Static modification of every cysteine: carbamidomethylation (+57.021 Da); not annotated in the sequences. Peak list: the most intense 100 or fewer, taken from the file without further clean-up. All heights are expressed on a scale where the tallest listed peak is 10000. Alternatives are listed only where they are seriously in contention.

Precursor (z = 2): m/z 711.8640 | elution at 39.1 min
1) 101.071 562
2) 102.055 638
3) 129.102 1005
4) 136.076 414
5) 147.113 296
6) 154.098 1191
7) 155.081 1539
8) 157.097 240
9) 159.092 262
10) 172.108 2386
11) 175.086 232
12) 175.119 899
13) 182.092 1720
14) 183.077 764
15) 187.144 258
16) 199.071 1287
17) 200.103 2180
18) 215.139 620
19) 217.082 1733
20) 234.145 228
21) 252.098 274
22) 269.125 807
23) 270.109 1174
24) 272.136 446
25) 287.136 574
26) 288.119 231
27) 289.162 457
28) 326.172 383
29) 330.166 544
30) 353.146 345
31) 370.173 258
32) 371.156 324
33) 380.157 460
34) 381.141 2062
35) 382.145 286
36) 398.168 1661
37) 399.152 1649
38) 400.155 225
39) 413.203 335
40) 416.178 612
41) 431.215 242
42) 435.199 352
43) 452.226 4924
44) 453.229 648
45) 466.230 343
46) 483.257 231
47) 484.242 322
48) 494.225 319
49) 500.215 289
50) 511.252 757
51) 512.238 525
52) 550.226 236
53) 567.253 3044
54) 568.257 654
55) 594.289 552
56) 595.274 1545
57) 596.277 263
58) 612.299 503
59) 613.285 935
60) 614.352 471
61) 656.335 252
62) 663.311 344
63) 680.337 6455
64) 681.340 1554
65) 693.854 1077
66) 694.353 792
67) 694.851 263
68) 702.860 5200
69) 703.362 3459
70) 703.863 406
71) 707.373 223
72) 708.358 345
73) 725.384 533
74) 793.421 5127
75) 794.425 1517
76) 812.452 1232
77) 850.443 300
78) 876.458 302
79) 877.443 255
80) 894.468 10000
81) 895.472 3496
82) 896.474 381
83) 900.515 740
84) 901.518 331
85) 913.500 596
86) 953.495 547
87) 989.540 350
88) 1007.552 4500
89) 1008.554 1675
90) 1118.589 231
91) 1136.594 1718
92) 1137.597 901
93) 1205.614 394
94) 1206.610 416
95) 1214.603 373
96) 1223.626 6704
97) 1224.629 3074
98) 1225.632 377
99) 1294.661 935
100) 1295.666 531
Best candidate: QASELTILDYNR - near certain
Modified residues: none; Error: -1.1 ppm; Explained intensity: 82%; Backbone bonds with an ion: 11 of 11; Specificity: one end was not made by the enzyme; Residues whose order the peaks leave open: none
Fragment ions:
175.119 y1
289.162 y2
452.226 y3
567.253 y4
680.337 y5
793.421 y6
894.468 y7
1007.552 y8
1136.594 y9
1223.626 y10
1294.661 y11
200.103 b2
287.136 b3
416.178 b4
272.136 y2-NH3
435.199 y3-NH3
550.226 y4-NH3
663.311 y5-NH3
876.458 y7-H2O
877.443 y7-NH3
989.540 y8-H2O
1118.589 y9-H2O
1205.614 y10-H2O
1206.610 y10-NH3
182.092 b2-H2O
183.077 b2-NH3
269.125 b3-H2O
270.109 b3-NH3
398.168 b4-H2O
399.152 b4-NH3
511.252 b5-H2O
512.238 b5-NH3
612.299 b6-H2O
613.285 b6-NH3
725.384 b7-H2O
953.495 b9-H2O
101.071 a1
172.108 a2
702.860 precursor-H2O++
187.144 int. LT-CO
199.071 int. SE-H2O
215.139 int. LT
217.082 int. SE
288.119 int. ASE
330.166 int. SEL
431.215 int. SELT
102.055 imm E
136.076 imm Y
400.155 b4-NH3 isotope
453.229 y3 isotope
568.257 y4 isotope
681.340 y5 isotope
703.362 precursor-H2O++ isotope
703.863 precursor-H2O++ 2nd isotope
794.425 y6 isotope
895.472 y7 isotope
896.474 y7 2nd isotope
1008.554 y8 isotope
1137.597 y9 isotope
1224.629 y10 isotope
1225.632 y10 2nd isotope
1295.666 y11 isotope

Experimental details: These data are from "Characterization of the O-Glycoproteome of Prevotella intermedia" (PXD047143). This one is from Prevotella intermedia ATCC 25611 = DSM 20706. Prevotella intermedia was fractionated into membrane, soluble, detergent-extracted inner membrane and outer membrane vesicle samples to characterise its O-glycoproteome. Some membrane and vesicle samples were partially deglycosylated with trifluoromethanesulfonic acid. Proteins were separated by SDS-PAGE into 12 gel segments, digested and analysed by LC-MS/MS. Experimental condition: strain: ATCC 25611. Cleavage enzyme: trypsin. Mass spectrometer used: Orbitrap Fusion Lumos.